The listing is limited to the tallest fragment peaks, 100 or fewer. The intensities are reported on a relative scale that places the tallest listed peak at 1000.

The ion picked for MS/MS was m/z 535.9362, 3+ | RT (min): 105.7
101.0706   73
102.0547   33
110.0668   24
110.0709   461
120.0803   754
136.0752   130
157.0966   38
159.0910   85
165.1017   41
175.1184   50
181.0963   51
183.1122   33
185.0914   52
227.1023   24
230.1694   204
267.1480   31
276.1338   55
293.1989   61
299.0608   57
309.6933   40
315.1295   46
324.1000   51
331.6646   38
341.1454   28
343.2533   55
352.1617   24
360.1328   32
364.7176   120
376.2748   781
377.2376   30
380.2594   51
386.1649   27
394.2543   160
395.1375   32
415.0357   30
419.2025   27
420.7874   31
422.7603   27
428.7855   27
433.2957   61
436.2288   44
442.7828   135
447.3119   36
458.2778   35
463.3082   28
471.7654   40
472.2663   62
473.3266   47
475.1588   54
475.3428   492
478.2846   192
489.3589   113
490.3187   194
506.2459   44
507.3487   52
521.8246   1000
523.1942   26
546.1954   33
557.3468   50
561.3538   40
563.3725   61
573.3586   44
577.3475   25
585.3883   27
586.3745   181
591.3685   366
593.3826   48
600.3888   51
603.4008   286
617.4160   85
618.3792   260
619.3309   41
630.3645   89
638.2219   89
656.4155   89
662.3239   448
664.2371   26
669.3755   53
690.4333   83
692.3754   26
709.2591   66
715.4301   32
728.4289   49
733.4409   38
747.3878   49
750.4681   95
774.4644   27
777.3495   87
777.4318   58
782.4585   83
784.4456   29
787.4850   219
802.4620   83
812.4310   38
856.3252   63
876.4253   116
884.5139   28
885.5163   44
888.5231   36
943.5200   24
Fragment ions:
mz,ion
376.2748,y_1
475.3428,y_2
603.4008,y_3
750.4681,y_4
324.1000,b_2
395.1375,b_3
523.1942,b_4
638.2219,b_5
709.2591,b_6
856.3252,b_7
585.3883,y_3-H2O
586.3745,y_3-NH3
733.4409,y_4-NH3
315.1295,AQD internal
360.1328,C(+57.02)AQ internal
386.1649,AQDA internal
475.1588,C(+57.02)AQD internal
101.0706,immonium Q
120.0803,immonium F
136.0752,immonium Y
230.1694,whole tag
Shortlist:
1. YC(+57.02)AQDAFFQVK(+229.16) (0.99)
Modifications: carbamidomethylation on C2 and a TMT 6/10/11-plex tag on K11 | Calculated monoisotopic mass: 1604.7860 Da | Bond coverage: 9 of 10 | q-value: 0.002 | Source protein: Enoyl-CoA hydratase 1 (ECH1, A0ABI8AAK7) | Position in protein: 178-188 | Measured neutral mass: 1604.787 Da

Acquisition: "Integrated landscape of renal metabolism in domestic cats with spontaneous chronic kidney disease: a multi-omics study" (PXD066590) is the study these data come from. In terms of species, the sample is from Felis catus. Sample conditions: material: kidney cortex. Digestion: trypsin. Source instrument: Orbitrap Fusion Lumos.